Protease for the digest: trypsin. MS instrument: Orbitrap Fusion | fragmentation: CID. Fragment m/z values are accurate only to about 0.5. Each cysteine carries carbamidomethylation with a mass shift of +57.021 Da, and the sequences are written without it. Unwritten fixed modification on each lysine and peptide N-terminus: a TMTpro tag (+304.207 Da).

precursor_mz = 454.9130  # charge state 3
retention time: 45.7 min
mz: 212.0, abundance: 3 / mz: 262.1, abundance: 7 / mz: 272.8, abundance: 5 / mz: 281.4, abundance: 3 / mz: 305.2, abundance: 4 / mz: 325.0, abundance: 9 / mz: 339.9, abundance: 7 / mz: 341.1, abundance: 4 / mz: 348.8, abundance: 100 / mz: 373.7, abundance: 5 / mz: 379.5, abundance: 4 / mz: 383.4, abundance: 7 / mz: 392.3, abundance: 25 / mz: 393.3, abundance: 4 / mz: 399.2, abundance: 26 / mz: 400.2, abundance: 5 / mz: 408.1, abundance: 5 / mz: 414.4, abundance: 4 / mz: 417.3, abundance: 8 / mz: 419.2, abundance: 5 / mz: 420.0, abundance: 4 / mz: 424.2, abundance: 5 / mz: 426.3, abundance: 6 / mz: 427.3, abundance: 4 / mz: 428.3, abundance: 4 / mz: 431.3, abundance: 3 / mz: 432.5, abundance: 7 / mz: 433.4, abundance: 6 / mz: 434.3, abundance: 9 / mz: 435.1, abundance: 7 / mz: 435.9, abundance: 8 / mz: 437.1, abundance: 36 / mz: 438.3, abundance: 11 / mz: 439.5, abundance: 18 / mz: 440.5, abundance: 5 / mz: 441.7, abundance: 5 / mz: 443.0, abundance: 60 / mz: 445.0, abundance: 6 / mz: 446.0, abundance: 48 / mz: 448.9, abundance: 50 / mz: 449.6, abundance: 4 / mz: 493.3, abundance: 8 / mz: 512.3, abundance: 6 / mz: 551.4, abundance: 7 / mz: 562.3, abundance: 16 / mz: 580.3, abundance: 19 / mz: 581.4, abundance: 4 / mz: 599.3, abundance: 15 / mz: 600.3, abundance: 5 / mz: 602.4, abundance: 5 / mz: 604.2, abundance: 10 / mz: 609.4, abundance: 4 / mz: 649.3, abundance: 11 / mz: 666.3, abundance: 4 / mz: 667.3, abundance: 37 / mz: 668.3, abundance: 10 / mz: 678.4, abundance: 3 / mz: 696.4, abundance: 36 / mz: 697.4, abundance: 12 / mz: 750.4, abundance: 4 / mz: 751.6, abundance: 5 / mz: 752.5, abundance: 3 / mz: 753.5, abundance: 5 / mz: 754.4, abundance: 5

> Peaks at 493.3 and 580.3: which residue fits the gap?
The distance between the peaks is 87.0, which fits the residue mass of serine (S), 87.0.

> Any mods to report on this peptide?
No.

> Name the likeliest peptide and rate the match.
STSSPSLHSR
Confidence: 0.99

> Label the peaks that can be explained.
262.1: y2, 399.2: y3, 512.3: y4, 599.3: y5, 696.4: y6, 348.8: y6 2+, 435.9: y8 2+, 493.3: b2, 580.3: b3, 667.3: b4, 562.3: b3-H2O, 649.3: b4-H2O, 417.3: b6-H2O 2+, 392.3: y7 2+ or b1, 448.9: parent-H2O 3+, 400.2: y3 isotope, 581.4: b3 isotope, 600.3: y5 isotope, 668.3: b4 isotope, 697.4: y6 isotope

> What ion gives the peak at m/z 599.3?
Ion: y5. m/z: 599.3. Corresponds to the last 5 residues (SLHSR), charge 1+.

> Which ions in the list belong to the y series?
y2, y3, y4, y5, y6 and y8.

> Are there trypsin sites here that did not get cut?
The peptide contains none.

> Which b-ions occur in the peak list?
b2, b3 and b4.